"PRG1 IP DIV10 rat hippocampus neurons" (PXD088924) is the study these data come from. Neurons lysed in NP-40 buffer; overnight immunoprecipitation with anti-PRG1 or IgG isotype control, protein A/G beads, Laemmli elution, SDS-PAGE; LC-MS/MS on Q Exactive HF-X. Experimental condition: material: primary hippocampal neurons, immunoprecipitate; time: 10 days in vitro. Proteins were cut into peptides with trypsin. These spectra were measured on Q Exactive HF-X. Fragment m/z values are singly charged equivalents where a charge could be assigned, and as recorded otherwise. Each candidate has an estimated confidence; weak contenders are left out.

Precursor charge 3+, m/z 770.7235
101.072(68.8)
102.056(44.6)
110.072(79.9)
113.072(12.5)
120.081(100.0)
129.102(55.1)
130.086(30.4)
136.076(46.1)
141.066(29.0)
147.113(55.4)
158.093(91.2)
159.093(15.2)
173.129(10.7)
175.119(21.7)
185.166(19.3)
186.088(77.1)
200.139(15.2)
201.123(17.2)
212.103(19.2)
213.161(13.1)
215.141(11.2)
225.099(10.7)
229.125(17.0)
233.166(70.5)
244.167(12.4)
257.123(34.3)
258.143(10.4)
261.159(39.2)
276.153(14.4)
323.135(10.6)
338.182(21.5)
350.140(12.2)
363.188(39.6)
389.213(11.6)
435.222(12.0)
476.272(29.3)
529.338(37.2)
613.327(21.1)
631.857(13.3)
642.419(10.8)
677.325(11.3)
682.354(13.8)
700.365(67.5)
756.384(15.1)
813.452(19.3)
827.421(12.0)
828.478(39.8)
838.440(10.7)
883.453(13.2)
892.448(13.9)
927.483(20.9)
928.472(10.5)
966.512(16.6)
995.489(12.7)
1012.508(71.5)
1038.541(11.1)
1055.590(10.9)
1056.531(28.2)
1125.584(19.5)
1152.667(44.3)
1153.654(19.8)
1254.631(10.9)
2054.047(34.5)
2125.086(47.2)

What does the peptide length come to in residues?
20 residues in total.

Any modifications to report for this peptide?
Negative.

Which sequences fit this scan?
NAALERVEELEENISHLSEK
Estimated confidence: confident, 99%

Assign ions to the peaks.
y1 at 147.113 | y2 at 276.153 | y3 at 363.188 | y4 at 476.272 | y5 at 613.327 | y6 at 700.365 | y7 at 813.452 | y8 at 927.483 | y9 at 1056.531 | y17 at 2054.047 | y18 at 2125.086 | b2 at 186.088 | b3 at 257.123 | b8 at 883.453 | b9 at 1012.508 | b10 at 1125.584 | b11 at 1254.631 | y1-H2O at 129.102 | y1-NH3 at 130.086 | y2-H2O at 258.143 | y6-H2O at 682.354 | y9-H2O at 1038.541 | b9-NH3 at 995.489 | a2 at 158.093 | a3 at 229.125 | int. IS-CO at 173.129 | int. IS at 201.123 | int. SH at 225.099 | int. ISH at 338.182 | imm. E at 102.056 | imm. H at 110.072

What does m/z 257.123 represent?
Peak at m/z 257.123, assigned b3: the first 3 residues (NAA), charge 1+.

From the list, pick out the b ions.
b2, b3, b8, b9, b10 and b11.

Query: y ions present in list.
y1, y2, y3, y4, y5, y6, y7, y8, y9, y17 and y18.